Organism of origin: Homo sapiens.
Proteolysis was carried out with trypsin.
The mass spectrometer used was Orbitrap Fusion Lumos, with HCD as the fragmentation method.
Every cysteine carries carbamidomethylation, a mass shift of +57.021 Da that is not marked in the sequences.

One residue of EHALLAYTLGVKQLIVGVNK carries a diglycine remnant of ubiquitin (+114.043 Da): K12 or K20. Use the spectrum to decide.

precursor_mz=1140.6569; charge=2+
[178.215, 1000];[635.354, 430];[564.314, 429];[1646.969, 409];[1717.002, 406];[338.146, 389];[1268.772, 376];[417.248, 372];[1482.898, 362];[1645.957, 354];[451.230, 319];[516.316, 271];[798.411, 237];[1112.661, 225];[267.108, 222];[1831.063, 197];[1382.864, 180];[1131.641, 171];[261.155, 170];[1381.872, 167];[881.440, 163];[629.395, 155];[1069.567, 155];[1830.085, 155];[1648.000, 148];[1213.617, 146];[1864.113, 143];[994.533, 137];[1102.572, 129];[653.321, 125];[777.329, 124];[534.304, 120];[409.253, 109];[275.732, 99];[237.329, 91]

Localization to K12 is in line with y4 at 417.248, y5 at 516.316 and y6 at 629.395; localization to K20 is not. Modification site K12, peptide EHALLAYTLGVK(gg)QLIVGVNK.

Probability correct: 98%
Marked peaks: 635.354 = b6; 564.314 = b5; 1646.969 = y14 isotope; 1717.002 = y15; 338.146 = b3; 1268.772 = y11; 417.248 = y4; 1482.898 = y13; 1645.957 = y14; 451.230 = b4; 516.316 = y5; 798.411 = b7; 1112.661 = y9; 267.108 = b2; 1382.864 = y12 isotope; 1131.641 = p-H2O++; 261.155 = y2; 1381.872 = y12; 881.440 = b8-H2O; 629.395 = y6; 1069.567 = b10; 1830.085 = y16; 994.533 = b9-H2O